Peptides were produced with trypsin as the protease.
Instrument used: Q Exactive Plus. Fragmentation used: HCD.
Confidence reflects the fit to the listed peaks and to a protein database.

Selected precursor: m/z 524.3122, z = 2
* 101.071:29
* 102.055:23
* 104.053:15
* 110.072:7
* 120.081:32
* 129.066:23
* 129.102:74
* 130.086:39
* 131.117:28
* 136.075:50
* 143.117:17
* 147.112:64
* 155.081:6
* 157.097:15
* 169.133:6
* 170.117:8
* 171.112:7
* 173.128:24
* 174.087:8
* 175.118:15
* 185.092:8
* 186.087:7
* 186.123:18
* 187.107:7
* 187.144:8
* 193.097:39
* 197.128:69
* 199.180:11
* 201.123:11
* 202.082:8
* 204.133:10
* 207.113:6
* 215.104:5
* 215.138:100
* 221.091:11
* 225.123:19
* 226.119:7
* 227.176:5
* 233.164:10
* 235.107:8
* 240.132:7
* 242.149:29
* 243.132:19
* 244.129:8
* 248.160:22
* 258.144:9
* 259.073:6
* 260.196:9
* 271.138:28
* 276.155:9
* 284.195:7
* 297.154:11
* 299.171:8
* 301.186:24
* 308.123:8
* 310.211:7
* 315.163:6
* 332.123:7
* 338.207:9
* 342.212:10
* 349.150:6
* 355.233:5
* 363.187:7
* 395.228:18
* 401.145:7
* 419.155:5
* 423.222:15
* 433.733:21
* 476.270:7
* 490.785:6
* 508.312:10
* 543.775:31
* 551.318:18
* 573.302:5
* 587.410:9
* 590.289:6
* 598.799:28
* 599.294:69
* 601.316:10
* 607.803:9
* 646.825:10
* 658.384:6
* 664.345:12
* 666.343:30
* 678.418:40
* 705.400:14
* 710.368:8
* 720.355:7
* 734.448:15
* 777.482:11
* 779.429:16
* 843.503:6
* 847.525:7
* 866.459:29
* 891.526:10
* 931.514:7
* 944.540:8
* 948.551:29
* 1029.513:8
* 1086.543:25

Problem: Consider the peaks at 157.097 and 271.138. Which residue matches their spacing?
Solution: The residue mass of asparagine (N) is 114.043, which matches the gap of 114.041.

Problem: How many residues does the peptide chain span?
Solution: Number of residues: 10.

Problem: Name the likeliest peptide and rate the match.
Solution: VGNVGLIFTK (prob. 99%)

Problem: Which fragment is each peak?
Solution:
mz,ion
120.081,imm(F)
129.102,a2
130.086,y1-NH3
147.112,y1
157.097,b2
248.160,y2
271.138,b3
284.195,internal GLI
395.228,y3
508.312,y4
678.418,y6
777.482,y7
891.526,y8
931.514,y9-NH3
948.551,y9

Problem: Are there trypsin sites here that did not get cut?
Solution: Missed cleavages: none.

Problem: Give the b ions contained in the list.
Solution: b2 and b3.

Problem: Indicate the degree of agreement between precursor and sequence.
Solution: The expected m/z is 524.3135, making the error -2.5 ppm.